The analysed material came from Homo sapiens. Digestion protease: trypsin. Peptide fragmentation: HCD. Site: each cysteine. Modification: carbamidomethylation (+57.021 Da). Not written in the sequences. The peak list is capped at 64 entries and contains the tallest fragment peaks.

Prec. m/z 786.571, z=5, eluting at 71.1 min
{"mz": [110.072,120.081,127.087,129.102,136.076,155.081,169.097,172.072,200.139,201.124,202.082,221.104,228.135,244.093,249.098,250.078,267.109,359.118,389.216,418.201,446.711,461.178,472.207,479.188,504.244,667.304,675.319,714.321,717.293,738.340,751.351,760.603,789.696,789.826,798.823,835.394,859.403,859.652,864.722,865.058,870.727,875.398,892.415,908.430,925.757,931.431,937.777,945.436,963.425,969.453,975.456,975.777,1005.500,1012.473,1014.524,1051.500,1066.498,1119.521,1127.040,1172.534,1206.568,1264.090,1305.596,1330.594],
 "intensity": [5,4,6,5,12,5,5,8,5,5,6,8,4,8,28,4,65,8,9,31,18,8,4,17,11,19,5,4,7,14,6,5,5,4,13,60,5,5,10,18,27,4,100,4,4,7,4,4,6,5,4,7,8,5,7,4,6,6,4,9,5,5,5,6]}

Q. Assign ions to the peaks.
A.
imm. H: 110.07
imm. F: 120.08
internal PG-CO: 127.09
y1-H2O: 129.10
imm. Y: 136.08
internal PG: 155.08
internal PA: 169.10
internal NI-CO: 200.14
internal LS: 201.12
internal SN: 202.08
internal NI: 228.14
internal DQ: 244.09
b2-H2O: 249.10
b2: 267.11
internal DQD: 359.12
y3: 389.22
y7++: 418.20
y8++: 446.71
b4-H2O: 461.18
internal LDQD: 472.21
b4: 479.19
y4: 504.24
y5: 667.30
b13++: 717.29
y6: 738.34
b20+++: 751.35
b21+++: 789.70
b14-H2O++: 789.83
b14++: 798.82
y7: 835.39
b23+++: 870.73
y8: 892.42
b9: 963.43
y9: 1005.50
y11: 1206.57
b23++: 1305.60

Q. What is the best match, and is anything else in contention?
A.
#1 EHPDPGSKDPEEDYPKFGLLDQDLSNIGPAYDNQK (very high)